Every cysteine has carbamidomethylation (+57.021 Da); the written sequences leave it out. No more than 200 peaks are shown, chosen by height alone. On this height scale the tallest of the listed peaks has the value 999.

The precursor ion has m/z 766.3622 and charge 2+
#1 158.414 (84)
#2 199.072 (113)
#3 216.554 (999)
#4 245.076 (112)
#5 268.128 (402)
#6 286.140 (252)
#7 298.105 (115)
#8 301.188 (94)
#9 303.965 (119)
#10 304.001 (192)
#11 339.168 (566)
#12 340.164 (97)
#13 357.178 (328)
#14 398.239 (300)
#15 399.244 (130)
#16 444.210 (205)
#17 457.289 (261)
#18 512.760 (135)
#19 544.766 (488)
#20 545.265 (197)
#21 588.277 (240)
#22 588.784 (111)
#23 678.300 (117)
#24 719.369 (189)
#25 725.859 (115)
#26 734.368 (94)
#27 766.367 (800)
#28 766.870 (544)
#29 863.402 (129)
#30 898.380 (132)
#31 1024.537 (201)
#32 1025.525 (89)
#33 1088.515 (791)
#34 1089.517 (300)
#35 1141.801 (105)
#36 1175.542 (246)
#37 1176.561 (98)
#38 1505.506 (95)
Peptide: [Acetyl]-AATASPGASGM[Oxidation]DGKPR
Chance of being right: 0.90
Mods: acetylation on the N-terminus and oxidation on M11; Chemical formula: C61H102N20O24S; Calculated mass: 1530.7097 Da; Error: +0.1 ppm; Share of listed intensity explained: 64%; Protein: Mitochondrial 2-oxoglutarate/malate carrier protein (SLC25A11, P22292); Location: 2-17; Taxon: Bos taurus; Precursor neutral mass: 1530.710 Da; Order not shown by the fragments: A1-T3, P6-A8, S9-D12, G13-R16
Assigned peaks:
  457.289 y4
  863.402 y8
  1088.515 y11
  544.766 y11++
  1175.542 y12
  588.277 y12++
  286.140 b3
  357.178 b4
  444.210 b5
  512.760 y11-CH4SO++
  268.128 b3-H2O
  339.168 b4-H2O
  734.368 parent-CH4SO++
  766.367 parent++
  545.265 y11++ isotope
  588.784 y12++ isotope
  766.870 parent++ isotope
  1089.517 y11 isotope

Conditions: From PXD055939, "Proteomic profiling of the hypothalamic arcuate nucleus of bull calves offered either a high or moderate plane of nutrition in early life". organism=Bos taurus. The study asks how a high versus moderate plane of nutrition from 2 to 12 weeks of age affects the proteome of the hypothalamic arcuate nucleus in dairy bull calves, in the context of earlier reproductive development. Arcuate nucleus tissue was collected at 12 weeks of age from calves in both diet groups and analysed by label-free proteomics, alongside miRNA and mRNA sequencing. Sample details: material: hypothalamic arcuate nucleus. Proteins were subjected to digestion with trypsin. Which instrument and fragmentation? Q Exactive HF and HCD.